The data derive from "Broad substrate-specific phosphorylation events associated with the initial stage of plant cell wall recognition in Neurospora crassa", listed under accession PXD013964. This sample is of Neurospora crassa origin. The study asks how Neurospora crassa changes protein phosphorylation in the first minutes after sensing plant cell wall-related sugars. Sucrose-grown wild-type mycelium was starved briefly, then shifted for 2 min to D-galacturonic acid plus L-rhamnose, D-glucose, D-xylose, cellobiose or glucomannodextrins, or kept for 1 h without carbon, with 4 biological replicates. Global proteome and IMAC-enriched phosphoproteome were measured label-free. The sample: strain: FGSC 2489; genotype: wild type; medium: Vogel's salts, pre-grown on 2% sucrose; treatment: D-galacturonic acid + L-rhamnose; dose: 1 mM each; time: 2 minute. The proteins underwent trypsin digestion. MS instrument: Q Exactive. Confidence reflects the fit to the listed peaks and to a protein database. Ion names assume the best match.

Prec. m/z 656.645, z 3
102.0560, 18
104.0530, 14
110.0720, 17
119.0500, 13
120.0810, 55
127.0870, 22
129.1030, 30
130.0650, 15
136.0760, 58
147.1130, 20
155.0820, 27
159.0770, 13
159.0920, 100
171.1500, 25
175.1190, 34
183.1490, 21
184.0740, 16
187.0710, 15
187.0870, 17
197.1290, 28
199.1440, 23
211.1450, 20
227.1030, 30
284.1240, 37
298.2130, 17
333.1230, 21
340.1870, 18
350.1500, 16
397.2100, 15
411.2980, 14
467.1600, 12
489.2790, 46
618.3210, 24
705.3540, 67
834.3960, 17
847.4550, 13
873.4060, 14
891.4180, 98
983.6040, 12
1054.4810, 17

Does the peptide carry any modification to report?
Yes, it bears oxidation on M7.

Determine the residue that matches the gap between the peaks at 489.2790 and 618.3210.
The separation is 129.0420, consistent with glutamate (E) at residue mass 129.0426.

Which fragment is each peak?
[(175.1190, "y_1 +R"), (489.2790, "y_4 +SNI"), (618.3210, "y_5 +E"), (705.3540, "y_6 +S"), (834.3960, "y_7 +E"), (891.4180, "y_8 +G"), (155.0820, "b_2 +GP"), (284.1240, "b_3 +E"), (397.2100, "b_4 +L"), (873.4060, "y_8-H2O"), (127.0870, "a_2"), (159.0770, "int(GE-CO)"), (187.0710, "int(GE)"), (227.1030, "int(PE)"), (340.1870, "int(PEL)"), (102.0560, "imm(E)"), (104.0530, "imm(M)"), (120.0810, "imm(F)"), (159.0920, "imm(W)")]

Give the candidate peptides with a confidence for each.
GPELLSM(+15.99)WFGESESNIR
Assignment confidence: 99%

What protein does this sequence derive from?
Cell division control protein Cdc48 (NCU00018, U9W4Q2), residues 565 to 581.

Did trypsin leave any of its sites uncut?
The peptide contains none.

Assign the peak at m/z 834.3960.
At m/z 834.3960: y_7, corresponding to the last 7 residues (ESESNIR), charge 1+.

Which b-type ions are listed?
b2, b3 and b4.